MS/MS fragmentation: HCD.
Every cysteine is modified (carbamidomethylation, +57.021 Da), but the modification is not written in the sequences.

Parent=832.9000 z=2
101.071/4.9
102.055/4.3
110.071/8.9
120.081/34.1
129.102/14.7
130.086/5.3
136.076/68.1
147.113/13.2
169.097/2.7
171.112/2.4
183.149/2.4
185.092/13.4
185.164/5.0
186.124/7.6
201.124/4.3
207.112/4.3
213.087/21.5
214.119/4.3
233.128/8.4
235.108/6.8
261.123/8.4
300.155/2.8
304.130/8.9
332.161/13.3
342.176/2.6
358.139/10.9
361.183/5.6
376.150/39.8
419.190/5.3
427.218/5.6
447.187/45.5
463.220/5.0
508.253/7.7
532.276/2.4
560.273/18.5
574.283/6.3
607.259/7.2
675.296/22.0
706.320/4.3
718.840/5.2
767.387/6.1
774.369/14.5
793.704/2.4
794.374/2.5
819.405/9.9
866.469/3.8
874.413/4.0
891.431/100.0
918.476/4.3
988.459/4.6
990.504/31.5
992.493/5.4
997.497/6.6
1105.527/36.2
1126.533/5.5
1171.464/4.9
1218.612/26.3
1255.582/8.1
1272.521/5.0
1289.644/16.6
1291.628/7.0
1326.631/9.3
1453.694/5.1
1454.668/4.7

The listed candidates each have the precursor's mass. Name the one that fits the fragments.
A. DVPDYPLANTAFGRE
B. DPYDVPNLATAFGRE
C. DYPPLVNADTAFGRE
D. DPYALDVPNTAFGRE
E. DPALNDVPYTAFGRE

The answer is D. b and y ions matched to peaks: 3 for A, 5 for B, 4 for C, 14 for D and 3 for E.

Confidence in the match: 0.99
Fragment matches: 102.055 Imm-E | 120.081 Imm-F | 136.076 Imm-Y | 185.092 a2 | 207.112 int. YA-CO | 213.087 b2 | 233.128 int. PY-CO | 235.108 int. YA | 261.123 int. PY | 300.155 int. ALD | 332.161 int. PYA | 358.139 b3-H2O | 361.183 y3 | 376.150 b3 | 419.190 a4 | 447.187 b4 | 463.220 int. YALD | 508.253 y4 | 532.276 a5 | 560.273 b5 | 675.296 b6 | 774.369 b7 | 794.374 y7 | 874.413 y8-NH3 | 891.431 y8 | 990.504 y9 | 1105.527 y10 | 1218.612 y11 | 1289.644 y12